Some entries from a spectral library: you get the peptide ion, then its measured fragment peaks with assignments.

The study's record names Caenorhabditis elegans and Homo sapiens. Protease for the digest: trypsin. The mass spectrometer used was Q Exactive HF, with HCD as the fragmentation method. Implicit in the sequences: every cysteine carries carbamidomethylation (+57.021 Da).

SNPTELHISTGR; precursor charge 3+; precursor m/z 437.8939
<pre>
1. m/z = 101.071, intensity = 0.051
2. m/z = 102.055, intensity = 0.175, label = imm(E)
3. m/z = 110.072, intensity = 0.534, label = imm(H)
4. m/z = 115.051, intensity = 0.568
5. m/z = 115.087, intensity = 0.060
6. m/z = 116.071, intensity = 0.060
7. m/z = 120.081, intensity = 0.051
8. m/z = 129.102, intensity = 0.099
9. m/z = 130.051, intensity = 0.036
10. m/z = 130.087, intensity = 0.080
11. m/z = 136.076, intensity = 0.067
12. m/z = 143.045, intensity = 0.072
13. m/z = 145.097, intensity = 0.103
14. m/z = 147.113, intensity = 0.102
15. m/z = 155.081, intensity = 0.037
16. m/z = 157.061, intensity = 0.751
17. m/z = 157.076, intensity = 0.037
18. m/z = 157.133, intensity = 0.067
19. m/z = 158.093, intensity = 0.111, label = y1-NH3
20. m/z = 166.062, intensity = 0.049
21. m/z = 167.046, intensity = 0.204
22. m/z = 171.113, intensity = 0.302, label = internal PT-CO
23. m/z = 173.092, intensity = 0.078
24. m/z = 173.129, intensity = 0.038, label = internal IS-CO
25. m/z = 174.087, intensity = 0.206, label = a2
26. m/z = 175.119, intensity = 0.377, label = y1
27. m/z = 181.097, intensity = 0.224, label = internal PT-H2O
28. m/z = 185.056, intensity = 0.490, label = b2-NH3
29. m/z = 185.128, intensity = 0.054
30. m/z = 185.164, intensity = 0.041
31. m/z = 187.072, intensity = 0.036
32. m/z = 199.108, intensity = 0.218, label = internal PT
33. m/z = 201.087, intensity = 0.043
34. m/z = 201.125, intensity = 0.048, label = internal IS
35. m/z = 202.082, intensity = 0.550, label = b2
36. m/z = 203.104, intensity = 0.088, label = internal TE-CO
37. m/z = 210.057, intensity = 0.091
38. m/z = 213.034, intensity = 0.051
39. m/z = 215.115, intensity = 0.058, label = y2-NH3
40. m/z = 215.139, intensity = 0.094, label = internal EL-CO
41. m/z = 223.155, intensity = 0.158, label = internal LH-CO
42. m/z = 229.130, intensity = 0.047
43. m/z = 231.097, intensity = 0.155, label = internal TE
44. m/z = 232.141, intensity = 0.088, label = y2
45. m/z = 235.119, intensity = 0.049
46. m/z = 243.134, intensity = 0.046, label = internal EL
47. m/z = 246.156, intensity = 0.066
48. m/z = 247.144, intensity = 0.047
49. m/z = 249.098, intensity = 0.107
50. m/z = 251.150, intensity = 0.253, label = internal LH
51. m/z = 254.114, intensity = 0.045
52. m/z = 267.109, intensity = 0.151
53. m/z = 275.653, intensity = 0.094
54. m/z = 289.650, intensity = 0.122
55. m/z = 290.157, intensity = 0.039
56. m/z = 310.140, intensity = 0.260, label = internal PTE-H2O
57. m/z = 315.649, intensity = 0.065
58. m/z = 317.194, intensity = 0.256
59. m/z = 328.150, intensity = 0.317, label = internal PTE
60. m/z = 329.645, intensity = 0.053
61. m/z = 333.188, intensity = 0.145, label = y3
62. m/z = 335.685, intensity = 0.512, label = y6^2
63. m/z = 344.180, intensity = 0.056, label = internal TEL
64. m/z = 362.183, intensity = 0.087
65. m/z = 370.868, intensity = 0.220, label = y10^3
66. m/z = 380.192, intensity = 0.195
67. m/z = 392.226, intensity = 0.208, label = y7^2
68. m/z = 397.532, intensity = 0.118
69. m/z = 403.194, intensity = 0.043, label = y4-NH3
70. m/z = 413.239, intensity = 0.067
71. m/z = 420.221, intensity = 1.000, label = y4
72. m/z = 428.224, intensity = 0.059
73. m/z = 441.234, intensity = 0.116, label = internal PTEL
74. m/z = 446.236, intensity = 0.417
75. m/z = 447.744, intensity = 0.143, label = y8-H2O^2
76. m/z = 453.246, intensity = 0.044
77. m/z = 456.751, intensity = 0.076, label = y8^2
78. m/z = 473.282, intensity = 0.041
79. m/z = 481.244, intensity = 0.067, label = b9-H2O^2
80. m/z = 482.236, intensity = 0.043
81. m/z = 491.229, intensity = 0.042
82. m/z = 498.266, intensity = 0.061, label = y9-H2O^2
83. m/z = 507.273, intensity = 0.474, label = y9^2
84. m/z = 512.266, intensity = 0.100
85. m/z = 516.288, intensity = 0.039
86. m/z = 533.305, intensity = 0.893, label = y5
87. m/z = 533.398, intensity = 0.036
88. m/z = 550.301, intensity = 0.126
89. m/z = 555.798, intensity = 0.278, label = y10^2
90. m/z = 559.321, intensity = 0.122
91. m/z = 578.297, intensity = 0.159, label = internal PTELH
92. m/z = 665.291, intensity = 0.045
93. m/z = 670.364, intensity = 0.634, label = y6
94. m/z = 683.297, intensity = 0.058
95. m/z = 702.395, intensity = 0.038
96. m/z = 754.336, intensity = 0.104
97. m/z = 783.447, intensity = 0.225, label = y7
98. m/z = 912.493, intensity = 0.185, label = y8
99. m/z = 1013.549, intensity = 0.181
100. m/z = 1023.515, intensity = 0.043
</pre>
Estimated probability: 0.99

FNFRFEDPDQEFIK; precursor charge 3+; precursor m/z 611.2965
<pre>
1. m/z = 129.066, intensity = 0.090
2. m/z = 129.102, intensity = 0.778, label = y1-H2O
3. m/z = 130.065, intensity = 0.148
4. m/z = 130.086, intensity = 0.531, label = y1-NH3
5. m/z = 136.063, intensity = 0.115
6. m/z = 136.076, intensity = 0.747
7. m/z = 141.103, intensity = 0.092
8. m/z = 143.118, intensity = 0.155
9. m/z = 147.113, intensity = 1.000, label = y1
10. m/z = 152.057, intensity = 0.117
11. m/z = 157.133, intensity = 0.130
12. m/z = 159.092, intensity = 0.102
13. m/z = 169.098, intensity = 0.103
14. m/z = 169.134, intensity = 0.173
15. m/z = 171.112, intensity = 0.118
16. m/z = 173.129, intensity = 0.185
17. m/z = 175.087, intensity = 0.156
18. m/z = 175.120, intensity = 0.408
19. m/z = 183.150, intensity = 0.150
20. m/z = 184.075, intensity = 0.119
21. m/z = 185.091, intensity = 0.153
22. m/z = 185.128, intensity = 0.106
23. m/z = 185.165, intensity = 0.151
24. m/z = 187.108, intensity = 0.153
25. m/z = 187.144, intensity = 0.142
26. m/z = 197.129, intensity = 0.533
27. m/z = 199.181, intensity = 0.348
28. m/z = 201.123, intensity = 0.340
29. m/z = 211.144, intensity = 0.111
30. m/z = 213.087, intensity = 0.350
31. m/z = 215.140, intensity = 0.176
32. m/z = 217.099, intensity = 0.484
33. m/z = 227.176, intensity = 0.192
34. m/z = 229.118, intensity = 0.137
35. m/z = 230.114, intensity = 0.084
36. m/z = 233.165, intensity = 0.211
37. m/z = 234.124, intensity = 0.168, label = a2
38. m/z = 240.097, intensity = 0.090
39. m/z = 244.093, intensity = 0.126
40. m/z = 245.092, intensity = 0.215, label = b2-NH3
41. m/z = 247.107, intensity = 0.239
42. m/z = 258.109, intensity = 0.201
43. m/z = 260.197, intensity = 0.471, label = y2
44. m/z = 261.159, intensity = 0.131
45. m/z = 262.118, intensity = 0.310, label = b2
46. m/z = 272.174, intensity = 0.093
47. m/z = 287.147, intensity = 0.124
48. m/z = 288.203, intensity = 0.087
49. m/z = 296.199, intensity = 0.141
50. m/z = 302.711, intensity = 0.151
51. m/z = 331.198, intensity = 0.267
52. m/z = 341.145, intensity = 0.230, label = internal PDQ
53. m/z = 342.202, intensity = 0.204
54. m/z = 355.070, intensity = 0.153
55. m/z = 373.135, intensity = 0.102, label = internal DQE
56. m/z = 388.149, intensity = 0.094
57. m/z = 405.176, intensity = 0.112, label = internal QEF
58. m/z = 407.266, intensity = 0.357, label = y3
59. m/z = 426.247, intensity = 0.122
60. m/z = 438.727, intensity = 0.363, label = y7^2
61. m/z = 442.196, intensity = 0.115
62. m/z = 470.189, intensity = 0.209, label = internal PDQE
63. m/z = 525.317, intensity = 0.085
64. m/z = 536.305, intensity = 0.107, label = y4
65. m/z = 548.260, intensity = 0.200, label = b4-NH3
66. m/z = 565.285, intensity = 0.192, label = b4
67. m/z = 580.290, intensity = 0.083, label = internal FRFE
68. m/z = 586.295, intensity = 0.115
69. m/z = 617.259, intensity = 0.203, label = internal PDQEF
70. m/z = 647.339, intensity = 0.246, label = y5-NH3
71. m/z = 653.372, intensity = 0.092
72. m/z = 658.046, intensity = 0.089
73. m/z = 658.159, intensity = 0.109
74. m/z = 664.363, intensity = 0.248, label = y5
75. m/z = 677.304, intensity = 0.126
76. m/z = 694.331, intensity = 0.123
77. m/z = 695.318, intensity = 0.555, label = b5-NH3
78. m/z = 712.348, intensity = 0.121, label = b5
79. m/z = 779.399, intensity = 0.303, label = y6
80. m/z = 785.878, intensity = 0.123, label = y12^2
81. m/z = 786.395, intensity = 0.104
82. m/z = 809.361, intensity = 0.512
83. m/z = 815.939, intensity = 0.122
84. m/z = 816.451, intensity = 0.094
85. m/z = 834.384, intensity = 0.088, label = b13-H2O^2
86. m/z = 841.403, intensity = 0.200, label = b6
87. m/z = 842.421, intensity = 0.105
88. m/z = 842.901, intensity = 0.094, label = y13^2
89. m/z = 859.456, intensity = 0.274
90. m/z = 876.450, intensity = 0.508, label = y7
91. m/z = 884.434, intensity = 0.134
92. m/z = 907.389, intensity = 0.089
93. m/z = 927.519, intensity = 0.346
94. m/z = 939.402, intensity = 0.228, label = b7-NH3
95. m/z = 940.382, intensity = 0.094
96. m/z = 947.468, intensity = 0.092
97. m/z = 956.431, intensity = 0.537, label = b7
98. m/z = 995.562, intensity = 0.097
99. m/z = 999.481, intensity = 0.095
100. m/z = 1021.434, intensity = 0.115
</pre>
Estimated probability: 0.99

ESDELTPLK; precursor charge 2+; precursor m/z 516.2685
<pre>
1. m/z = 72.081, intensity = 0.448
2. m/z = 74.061, intensity = 0.083, label = imm(T)
3. m/z = 84.045, intensity = 0.270, label = imm(E-H2O)
4. m/z = 84.081, intensity = 0.286, label = imm(K-NH3)
5. m/z = 86.091, intensity = 0.052
6. m/z = 86.097, intensity = 1.000, label = imm(L/I)
7. m/z = 87.056, intensity = 0.048
8. m/z = 88.040, intensity = 0.261, label = imm(D)
9. m/z = 101.071, intensity = 0.173
10. m/z = 102.056, intensity = 0.435, label = a1
11. m/z = 104.053, intensity = 0.310
12. m/z = 110.072, intensity = 0.355
13. m/z = 115.087, intensity = 0.056
14. m/z = 120.081, intensity = 0.248
15. m/z = 126.055, intensity = 0.090
16. m/z = 129.066, intensity = 0.058
17. m/z = 129.103, intensity = 0.447, label = y1-H2O
18. m/z = 130.087, intensity = 0.294, label = y1-NH3
19. m/z = 131.081, intensity = 0.049
20. m/z = 133.061, intensity = 0.046
21. m/z = 136.076, intensity = 0.128
22. m/z = 138.055, intensity = 0.134
23. m/z = 141.065, intensity = 0.066
24. m/z = 141.102, intensity = 0.060
25. m/z = 143.118, intensity = 0.178
26. m/z = 145.097, intensity = 0.233
27. m/z = 147.113, intensity = 0.645, label = y1
28. m/z = 155.081, intensity = 0.056
29. m/z = 157.060, intensity = 0.054
30. m/z = 159.077, intensity = 0.144
31. m/z = 169.097, intensity = 0.078
32. m/z = 171.077, intensity = 0.204
33. m/z = 171.113, intensity = 0.188
34. m/z = 173.092, intensity = 0.262
35. m/z = 173.129, intensity = 0.070
36. m/z = 175.119, intensity = 0.270
37. m/z = 181.060, intensity = 0.105
38. m/z = 181.097, intensity = 0.048
39. m/z = 183.076, intensity = 0.069
40. m/z = 183.112, intensity = 0.059
41. m/z = 183.150, intensity = 0.198
42. m/z = 185.055, intensity = 0.062
43. m/z = 185.128, intensity = 0.063
44. m/z = 186.087, intensity = 0.062
45. m/z = 187.070, intensity = 0.058
46. m/z = 187.108, intensity = 0.110
47. m/z = 187.144, intensity = 0.189
48. m/z = 189.087, intensity = 0.176, label = a2
49. m/z = 197.128, intensity = 0.063
50. m/z = 199.072, intensity = 0.174, label = b2-H2O
51. m/z = 199.107, intensity = 0.063
52. m/z = 199.181, intensity = 0.059
53. m/z = 200.139, intensity = 0.055
54. m/z = 201.123, intensity = 0.090
55. m/z = 202.053, intensity = 0.073
56. m/z = 203.066, intensity = 0.059
57. m/z = 204.134, intensity = 0.083
58. m/z = 211.145, intensity = 0.229
59. m/z = 215.103, intensity = 0.046
60. m/z = 215.139, intensity = 0.120
61. m/z = 217.083, intensity = 0.156, label = b2
62. m/z = 218.150, intensity = 0.080
63. m/z = 219.079, intensity = 0.120
64. m/z = 219.150, intensity = 0.052
65. m/z = 223.156, intensity = 0.142
66. m/z = 243.134, intensity = 0.080
67. m/z = 244.165, intensity = 0.046
68. m/z = 245.076, intensity = 0.316
69. m/z = 251.150, intensity = 0.161
70. m/z = 256.165, intensity = 0.139
71. m/z = 258.108, intensity = 0.048
72. m/z = 258.145, intensity = 0.073
73. m/z = 260.196, intensity = 0.157, label = y2
74. m/z = 268.092, intensity = 0.058
75. m/z = 272.171, intensity = 0.272
76. m/z = 296.087, intensity = 0.081
77. m/z = 302.718, intensity = 0.050
78. m/z = 314.098, intensity = 0.104, label = b3-H2O
79. m/z = 315.168, intensity = 0.047
80. m/z = 326.171, intensity = 0.084
81. m/z = 329.147, intensity = 0.050
82. m/z = 332.106, intensity = 0.046, label = b3
83. m/z = 352.197, intensity = 0.046
84. m/z = 357.250, intensity = 0.805, label = y3
85. m/z = 369.221, intensity = 0.129
86. m/z = 440.287, intensity = 0.050, label = y4-H2O
87. m/z = 443.141, intensity = 0.126, label = b4-H2O
88. m/z = 458.298, intensity = 0.282, label = y4
89. m/z = 482.305, intensity = 0.131
90. m/z = 483.311, intensity = 0.134
91. m/z = 489.267, intensity = 0.048
92. m/z = 571.383, intensity = 0.108, label = y5
93. m/z = 582.253, intensity = 0.189
94. m/z = 588.330, intensity = 0.070
95. m/z = 682.409, intensity = 0.093, label = y6-H2O
96. m/z = 700.412, intensity = 0.058, label = y6
97. m/z = 746.404, intensity = 0.055
98. m/z = 759.352, intensity = 0.106
99. m/z = 815.445, intensity = 0.064, label = y7
100. m/z = 858.418, intensity = 0.079
</pre>
Estimated probability: 0.99